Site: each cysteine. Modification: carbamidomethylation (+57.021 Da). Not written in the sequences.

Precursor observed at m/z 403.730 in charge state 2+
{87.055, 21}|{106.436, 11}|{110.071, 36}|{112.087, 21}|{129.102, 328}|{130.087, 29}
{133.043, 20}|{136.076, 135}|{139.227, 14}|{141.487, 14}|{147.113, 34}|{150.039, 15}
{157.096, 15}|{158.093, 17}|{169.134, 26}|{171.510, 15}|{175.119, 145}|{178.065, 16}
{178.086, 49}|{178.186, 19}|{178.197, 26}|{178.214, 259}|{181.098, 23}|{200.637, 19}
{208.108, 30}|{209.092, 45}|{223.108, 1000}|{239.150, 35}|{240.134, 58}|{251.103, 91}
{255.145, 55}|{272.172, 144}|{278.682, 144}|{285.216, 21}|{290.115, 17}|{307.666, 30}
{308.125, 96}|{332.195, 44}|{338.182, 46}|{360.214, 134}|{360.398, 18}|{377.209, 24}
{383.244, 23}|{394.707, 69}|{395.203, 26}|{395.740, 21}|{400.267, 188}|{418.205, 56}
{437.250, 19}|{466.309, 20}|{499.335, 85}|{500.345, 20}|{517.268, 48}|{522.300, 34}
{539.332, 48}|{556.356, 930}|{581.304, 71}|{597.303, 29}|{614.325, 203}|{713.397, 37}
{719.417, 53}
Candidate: SYGVKPR [65%]; alternatively SYVGKPR [5%]
Measured neutral mass: 805.445 Da
Annotation, assuming the first: immonium R-NH3 at 112.087, int GV-CO at 129.102, immonium Y at 136.076, int GV at 157.096, y1-NH3 at 158.093, y1 at 175.119, a2 at 223.108, b2 at 251.103, y2-NH3 at 255.145, y2 at 272.172, y5 2+ at 278.682, b3-H2O at 290.115, b6-H2O 2+ at 307.666, b3 at 308.125, y6 2+ at 360.214, y3-NH3 at 383.244, y3 at 400.267, y4 at 499.335, y5-NH3 at 539.332, y5 at 556.356, b6-H2O at 614.325, y6 at 719.417

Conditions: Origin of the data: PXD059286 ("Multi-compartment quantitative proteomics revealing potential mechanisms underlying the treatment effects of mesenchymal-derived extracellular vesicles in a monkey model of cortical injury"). The sample derives from Macaca mulatta. Experimental condition: material: depleted plasma; health: cortical injury of primary motor cortex; time: 14 days after injury (before second infusion). The protease used was trypsin. The mass spectrometer used was Orbitrap Fusion Lumos, with HCD as the fragmentation method.